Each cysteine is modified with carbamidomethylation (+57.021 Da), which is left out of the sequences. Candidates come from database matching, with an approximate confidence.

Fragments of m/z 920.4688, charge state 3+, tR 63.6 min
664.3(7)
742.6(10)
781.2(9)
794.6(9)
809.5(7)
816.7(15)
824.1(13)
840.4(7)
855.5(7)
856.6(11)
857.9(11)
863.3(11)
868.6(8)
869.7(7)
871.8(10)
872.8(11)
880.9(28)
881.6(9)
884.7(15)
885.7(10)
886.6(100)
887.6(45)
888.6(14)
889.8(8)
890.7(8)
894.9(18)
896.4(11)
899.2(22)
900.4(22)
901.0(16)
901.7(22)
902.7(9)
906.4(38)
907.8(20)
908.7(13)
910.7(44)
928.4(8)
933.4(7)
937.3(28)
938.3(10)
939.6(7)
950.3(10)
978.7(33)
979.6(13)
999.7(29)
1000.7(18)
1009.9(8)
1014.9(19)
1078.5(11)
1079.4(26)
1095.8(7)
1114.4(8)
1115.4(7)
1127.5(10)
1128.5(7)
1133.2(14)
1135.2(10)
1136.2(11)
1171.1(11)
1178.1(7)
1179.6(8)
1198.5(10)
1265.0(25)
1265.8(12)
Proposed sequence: RVEMLLAANLQSSM(+15.99)AQLPEEELNR picked at isotope +1
Conf.: unlikely
Next best: RVEMLLAANLQ(+0.98)SSM(+15.99)AQLPEEELNR - unlikely; RVEMLLAAN(+0.98)LQSSM(+15.99)AQLPEEELNR - unlikely; RVEM(+15.99)LLAAN(+0.98)LQSSMAQLPEEELNR - unlikely
Precursor neutral mass: 2758.385 Da (M+1 peak)
Assigned peaks for the first candidate: b6 at 742.6, b14²⁺ at 781.2, b15²⁺ at 816.7, y7-H2O at 868.6, b16²⁺ or y15²⁺ at 880.9, b8 at 884.7, b8 isotope at 885.7, y7 at 886.6, y7 isotope at 887.6, b17²⁺ at 937.3, y8 at 999.7, y8 isotope at 1000.7, y9 at 1127.5, y9 isotope at 1128.5, y10 at 1198.5

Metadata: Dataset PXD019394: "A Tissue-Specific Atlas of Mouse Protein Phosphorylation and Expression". The sample analysed here came from Mus musculus. Digestion was done with trypsin. Fragmentation by CID; spectra measured on LTQ Orbitrap. MS2 resolution: low (0.5 m/z tolerance).